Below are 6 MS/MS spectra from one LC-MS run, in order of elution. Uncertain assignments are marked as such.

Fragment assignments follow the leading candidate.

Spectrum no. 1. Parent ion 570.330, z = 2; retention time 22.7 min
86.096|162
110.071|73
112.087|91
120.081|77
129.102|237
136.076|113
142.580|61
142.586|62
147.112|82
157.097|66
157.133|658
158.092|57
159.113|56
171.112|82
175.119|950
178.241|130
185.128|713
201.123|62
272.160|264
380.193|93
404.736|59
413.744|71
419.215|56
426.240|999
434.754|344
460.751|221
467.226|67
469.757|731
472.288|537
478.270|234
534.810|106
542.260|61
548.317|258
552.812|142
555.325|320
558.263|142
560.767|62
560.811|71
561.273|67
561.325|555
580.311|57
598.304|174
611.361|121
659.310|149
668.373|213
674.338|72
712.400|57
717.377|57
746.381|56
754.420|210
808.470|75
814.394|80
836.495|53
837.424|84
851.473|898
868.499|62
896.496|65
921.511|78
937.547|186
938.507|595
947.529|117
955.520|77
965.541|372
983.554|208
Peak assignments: 175.119 y1 +R, 472.288 y4 +PVT, 868.499 y7 +PE[Methyl]R, 434.754 y7^2+, 478.270 y8^2+ +S, 534.810 y9^2+ +L, 185.128 b2 +AL, 272.160 b3 +S, 668.373 b6 +PE[Methyl]R, 965.541 b9 +PVT, 158.092 y1-NH3, 611.361 y5-NH3, 754.420 y6-NH3, 851.473 y7-NH3, 426.240 y7-NH3^2+, 938.507 y8-NH3, 469.757 y8-NH3^2+, 947.529 b9-H2O, 157.133 a2, 937.547 a9, 561.325 parent-H2O^2+, 201.123 int. LS, 86.096 imm L/I, 112.087 imm R-NH3
Ranked matches:
- ALSPE[Methyl]RPVTR [90%]
Precursor neutral mass: 1138.645 Da

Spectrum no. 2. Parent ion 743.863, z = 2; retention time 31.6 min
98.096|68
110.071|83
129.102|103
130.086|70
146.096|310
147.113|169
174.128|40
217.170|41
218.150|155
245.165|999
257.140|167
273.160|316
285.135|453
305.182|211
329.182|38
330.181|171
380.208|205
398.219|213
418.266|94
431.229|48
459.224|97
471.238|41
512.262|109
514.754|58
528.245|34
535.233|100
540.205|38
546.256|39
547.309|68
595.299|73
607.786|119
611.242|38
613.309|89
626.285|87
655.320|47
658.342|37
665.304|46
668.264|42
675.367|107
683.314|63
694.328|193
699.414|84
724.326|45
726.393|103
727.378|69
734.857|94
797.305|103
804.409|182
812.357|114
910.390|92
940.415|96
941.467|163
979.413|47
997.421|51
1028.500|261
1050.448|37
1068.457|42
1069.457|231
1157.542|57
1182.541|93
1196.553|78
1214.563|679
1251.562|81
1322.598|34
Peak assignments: none
Ranked matches: no reliable match
Precursor neutral mass: 1485.711 Da

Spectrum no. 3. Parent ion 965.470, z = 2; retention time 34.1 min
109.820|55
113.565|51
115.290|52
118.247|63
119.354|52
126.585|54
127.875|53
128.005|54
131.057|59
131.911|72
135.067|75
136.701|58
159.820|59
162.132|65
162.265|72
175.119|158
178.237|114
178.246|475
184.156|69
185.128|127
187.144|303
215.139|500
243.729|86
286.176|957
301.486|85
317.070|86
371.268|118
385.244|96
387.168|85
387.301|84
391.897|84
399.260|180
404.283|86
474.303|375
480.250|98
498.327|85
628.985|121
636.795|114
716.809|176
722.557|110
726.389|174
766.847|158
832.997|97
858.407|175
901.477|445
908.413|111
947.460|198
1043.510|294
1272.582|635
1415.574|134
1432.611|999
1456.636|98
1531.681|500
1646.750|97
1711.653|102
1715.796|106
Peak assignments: 175.119 y1 +R, 474.303 y4 +VSL, 726.389 y6 +HD, 1043.510 y9 +SSE[Methyl], 1272.582 y12 +GGD, 636.795 y12^2+, 1432.611 y13 +C[Carbamidomethyl], 716.809 y13^2+, 1531.681 y14 +V, 1715.796 y16 +AI, 858.407 y16^2+, 215.139 b2 +TI, 286.176 b3 +A, 399.260 b4 +I, 498.327 b5 +V, 1456.636 b14, 1415.574 y13-NH3, 187.144 a2, 371.268 a4, 185.128 int. IA
Ranked matches:
- TIAIVC[Carbamidomethyl]GGDSSE[Methyl]HDVSLR [85%]
Precursor neutral mass: 1928.925 Da

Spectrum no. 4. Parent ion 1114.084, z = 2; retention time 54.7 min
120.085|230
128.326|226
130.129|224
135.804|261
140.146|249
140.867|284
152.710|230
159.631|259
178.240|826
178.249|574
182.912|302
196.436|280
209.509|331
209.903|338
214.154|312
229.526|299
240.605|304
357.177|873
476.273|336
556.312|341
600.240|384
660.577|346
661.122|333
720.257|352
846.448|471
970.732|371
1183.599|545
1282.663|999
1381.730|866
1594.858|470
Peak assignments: 476.273 y4, 1183.599 y11, 1282.663 y12 +V, 1594.858 y15 +NVV, 357.177 b3 +QLD, 846.448 b7, 1381.730 b12, 214.154 a2
Ranked matches:
- QLDIYNVVVEAHDAALELSK [90%]
Precursor neutral mass: 2226.153 Da

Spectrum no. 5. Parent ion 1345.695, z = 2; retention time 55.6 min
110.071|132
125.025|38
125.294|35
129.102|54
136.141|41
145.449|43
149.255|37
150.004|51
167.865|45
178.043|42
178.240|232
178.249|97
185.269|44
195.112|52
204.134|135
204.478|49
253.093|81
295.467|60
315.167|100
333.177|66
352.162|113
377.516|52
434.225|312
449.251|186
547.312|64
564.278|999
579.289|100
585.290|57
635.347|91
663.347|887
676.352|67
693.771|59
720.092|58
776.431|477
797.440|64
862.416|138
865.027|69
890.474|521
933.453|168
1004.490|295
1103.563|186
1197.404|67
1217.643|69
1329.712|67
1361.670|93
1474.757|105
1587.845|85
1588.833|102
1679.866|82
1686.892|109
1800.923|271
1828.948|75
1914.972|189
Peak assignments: 204.134 y2 +GK, 333.177 y3 +E, 434.225 y4 +T, 547.312 y5 +I, 676.352 y6 +E, 862.416 y8 +GE, 933.453 y9 +A, 1004.490 y10 +A, 1103.563 y11 +V, 1800.923 y18, 1914.972 y19 +N, 449.251 b4, 564.278 b5 +D, 663.347 b6 +V, 776.431 b7 +I, 890.474 b8 +N, 1361.670 b13, 1474.757 b14 +L, 1587.845 b15 +I, 129.102 y1-H2O, 315.167 y3-H2O, 195.112 b2-H2O, 635.347 a6, 253.093 int. HD, 352.162 int. VHD, 585.290 int. PSTGEL, 110.071 imm H
Ranked matches:
- [Delta:H(2)C(2)]-VSVHDVINPSTGELIVAAGEEITEGK [90%]
Precursor neutral mass: 2689.375 Da

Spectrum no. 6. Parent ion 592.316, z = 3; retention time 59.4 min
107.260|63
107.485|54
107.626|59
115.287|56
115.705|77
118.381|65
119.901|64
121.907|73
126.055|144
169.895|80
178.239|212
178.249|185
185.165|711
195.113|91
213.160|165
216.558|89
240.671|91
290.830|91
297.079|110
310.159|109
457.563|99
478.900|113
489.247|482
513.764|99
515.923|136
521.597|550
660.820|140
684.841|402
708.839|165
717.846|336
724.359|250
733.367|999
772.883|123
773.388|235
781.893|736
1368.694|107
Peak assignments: 684.841 y12^2+, 733.367 y13^2+ +P, 489.247 y13^3+, 781.893 y14^2+ +P, 521.597 y14^3+, 213.160 b2 +LV, 724.359 y13-H2O^2+, 772.883 y14-H2O^2+, 185.165 a2, 195.113 int. PP
Ranked matches:
- LVPPPLAFDVLEAVEK plus a calcium ion in place of two protons (+37.947 Da), site not determined [40%]
Precursor neutral mass: 1773.926 Da

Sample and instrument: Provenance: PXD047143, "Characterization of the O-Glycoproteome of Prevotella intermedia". Species of origin: Prevotella intermedia ATCC 25611 = DSM 20706. Experimental condition: strain: ATCC 25611. Proteins were proteolysed with trypsin. The fragmentation method was HCD, and the measurements were made on Orbitrap Fusion Lumos.